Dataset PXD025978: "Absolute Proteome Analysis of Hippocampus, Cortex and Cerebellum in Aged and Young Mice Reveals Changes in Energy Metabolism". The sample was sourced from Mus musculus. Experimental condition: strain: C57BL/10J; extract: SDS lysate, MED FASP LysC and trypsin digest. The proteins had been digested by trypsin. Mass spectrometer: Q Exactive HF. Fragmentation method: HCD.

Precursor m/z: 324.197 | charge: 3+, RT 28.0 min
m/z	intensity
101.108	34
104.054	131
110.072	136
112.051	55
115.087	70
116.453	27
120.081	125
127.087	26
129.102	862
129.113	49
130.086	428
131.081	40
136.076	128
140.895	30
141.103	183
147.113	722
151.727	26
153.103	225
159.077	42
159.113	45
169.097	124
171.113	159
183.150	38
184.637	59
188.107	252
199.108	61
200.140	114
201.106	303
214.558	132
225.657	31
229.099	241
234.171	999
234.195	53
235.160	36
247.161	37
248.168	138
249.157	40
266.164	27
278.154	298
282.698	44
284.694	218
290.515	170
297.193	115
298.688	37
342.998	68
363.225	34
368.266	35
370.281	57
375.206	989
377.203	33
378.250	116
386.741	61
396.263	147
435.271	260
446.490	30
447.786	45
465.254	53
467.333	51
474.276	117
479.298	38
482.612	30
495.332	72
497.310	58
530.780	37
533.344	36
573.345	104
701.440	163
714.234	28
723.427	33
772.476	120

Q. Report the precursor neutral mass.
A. 969.569 Da [(m/z − 1.00728) × 3].

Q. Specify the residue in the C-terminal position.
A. K = lysine.

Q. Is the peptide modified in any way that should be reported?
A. No, none to report.

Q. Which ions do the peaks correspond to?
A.
101.108 → imm K
104.054 → imm M
129.102 → y1-H2O
130.086 → y1-NH3
141.103 → int(PA-CO)
147.113 → y1
169.097 → int(PA)
171.113 → a2
188.107 → y3++
199.108 → b2
200.140 → int(AK)
201.106 → int(PM-CO)
229.099 → int(PM)
249.157 → b5++
278.154 → y2
290.515 → y8+++
297.193 → int(PAK)
298.688 → b6++
375.206 → y3
386.741 → y7++
396.263 → int(PAKV)
435.271 → y8++
474.276 → y4
479.298 → b5-H2O
495.332 → int(PAKVV)
497.310 → b5
573.345 → y5
701.440 → y6
772.476 → y7

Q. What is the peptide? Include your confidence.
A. TPAKVVPMK [99%]